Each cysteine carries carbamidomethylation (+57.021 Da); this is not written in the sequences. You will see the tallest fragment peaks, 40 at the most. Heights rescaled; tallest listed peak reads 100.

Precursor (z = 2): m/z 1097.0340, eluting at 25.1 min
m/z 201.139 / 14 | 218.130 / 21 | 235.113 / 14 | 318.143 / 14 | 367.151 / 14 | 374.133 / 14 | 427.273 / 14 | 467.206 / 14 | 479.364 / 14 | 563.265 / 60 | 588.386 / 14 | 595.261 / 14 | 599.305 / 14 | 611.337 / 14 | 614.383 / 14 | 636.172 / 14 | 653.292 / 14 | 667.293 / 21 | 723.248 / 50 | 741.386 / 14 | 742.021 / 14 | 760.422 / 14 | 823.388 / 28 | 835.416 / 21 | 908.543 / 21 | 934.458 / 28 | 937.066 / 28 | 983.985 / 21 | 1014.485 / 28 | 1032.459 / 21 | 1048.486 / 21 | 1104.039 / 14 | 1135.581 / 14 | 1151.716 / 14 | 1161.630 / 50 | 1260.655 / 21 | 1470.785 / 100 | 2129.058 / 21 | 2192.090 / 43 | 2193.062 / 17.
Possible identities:
1. YGPM(ox)EEPLVIEKDLPHYF, probability 90%
Modified residues: oxidation on M4
Molecular formula: C103H149N21O30S
Explained intensity: 36%
Backbone bonds with an ion: 7 of 17
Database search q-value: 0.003
Identified fragments:
m/z 563.265: y4
m/z 1048.486: y8
m/z 1260.655: y10 +VI
m/z 1470.785: y12 +PL
m/z 318.143: b3 +YGP
m/z 723.248: b6 +M(ox)EE
m/z 1032.459: b9 +PLV
m/z 1014.485: b17++
m/z 374.133: internal PM(ox)E

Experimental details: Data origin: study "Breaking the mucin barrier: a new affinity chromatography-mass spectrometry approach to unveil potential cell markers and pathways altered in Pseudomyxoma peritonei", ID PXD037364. The study covers Homo sapiens and Trypanosoma cruzi cruzi. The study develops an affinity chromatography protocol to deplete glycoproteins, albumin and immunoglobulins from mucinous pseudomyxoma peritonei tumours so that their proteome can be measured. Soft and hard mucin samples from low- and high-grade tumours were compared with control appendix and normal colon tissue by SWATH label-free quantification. Digestion of the proteins employed trypsin. The peptides were measured on TripleTOF 6600.